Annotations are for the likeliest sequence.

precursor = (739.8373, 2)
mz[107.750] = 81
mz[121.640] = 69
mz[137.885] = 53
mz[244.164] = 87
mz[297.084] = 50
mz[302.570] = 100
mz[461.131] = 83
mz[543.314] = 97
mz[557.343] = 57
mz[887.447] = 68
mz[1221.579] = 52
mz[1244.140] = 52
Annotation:
- 244.164: y2
- 461.131: b4-H2O
- 543.314: y5
- 887.447: y8
Peptide call: ESM(+15.99)DIDQTPTTPK
Est. probability: 0.90
Modifications: oxidation on M3; Calculated monoisotopic mass: 1477.6606 Da; Backbone bonds with an ion: 3 of 12; Protein match: 26S proteasome regulatory subunit RPN2 (ASPBRDRAFT_605661, A0A1L9UHK3); Location: 946-958; Species: Aspergillus brasiliensis

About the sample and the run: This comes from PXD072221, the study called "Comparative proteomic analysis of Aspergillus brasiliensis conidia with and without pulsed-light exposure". Species of origin: Aspergillus brasiliensis CBS 101740. The sample: strain: CBS 101740; material: conidia; treatment: untreated control; dose: 0 J/cm2. Digestion protease: trypsin. The instrument in this experiment was Q Exactive HF.